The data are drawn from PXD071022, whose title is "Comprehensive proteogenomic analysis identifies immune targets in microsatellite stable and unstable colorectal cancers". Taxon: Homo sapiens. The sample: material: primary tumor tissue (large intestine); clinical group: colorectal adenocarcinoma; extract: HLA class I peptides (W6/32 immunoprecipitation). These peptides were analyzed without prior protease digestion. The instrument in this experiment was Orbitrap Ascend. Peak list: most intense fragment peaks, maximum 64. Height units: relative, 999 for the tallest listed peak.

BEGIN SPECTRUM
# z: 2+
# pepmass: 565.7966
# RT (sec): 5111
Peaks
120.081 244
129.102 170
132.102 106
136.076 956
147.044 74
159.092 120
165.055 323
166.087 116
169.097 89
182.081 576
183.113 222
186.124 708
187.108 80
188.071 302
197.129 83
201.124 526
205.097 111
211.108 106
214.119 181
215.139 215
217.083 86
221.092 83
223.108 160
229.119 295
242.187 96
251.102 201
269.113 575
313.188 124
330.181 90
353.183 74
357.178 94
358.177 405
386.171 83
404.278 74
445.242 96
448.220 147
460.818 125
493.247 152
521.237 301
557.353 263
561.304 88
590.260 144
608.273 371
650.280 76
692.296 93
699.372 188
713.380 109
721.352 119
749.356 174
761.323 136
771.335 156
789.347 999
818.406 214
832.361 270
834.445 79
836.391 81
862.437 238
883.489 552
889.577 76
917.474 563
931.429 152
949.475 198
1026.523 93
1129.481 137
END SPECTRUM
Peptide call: NVVEQLKDW
Est. probability: 0.98
Could also be: none close
Elemental formula: C51H79N13O16; Calculated monoisotopic mass: 1129.5768 Da; Precursor mass error: +1.7 ppm; Cleavages seen: 5 of 8; Protein match: Mitotic spindle assembly checkpoint protein MAD2A (MAD2L1, Q13257); Residues: 67-75; Protein's organism: Homo sapiens; Measured neutral mass: 1129.579 Da
Fragment matches: 159.092 [imm(W)], 186.124 [a2+], 205.097 [y1+], 214.119 [b2+], 313.188 [b3+], 448.220 [y3+], 561.304 [y4+], 818.406 [y6+], 917.474 [y7+]
Another precursor seems to contribute: EVIPPYYSY, 2+, precursor 565.77. Ions: 182.081 [y1+], 229.119 [b2+], 269.113 [y2+], 692.296 [y5+], 699.372 [b6+], 789.347 [y6+], 862.437 [b7+], 949.475 [b8+]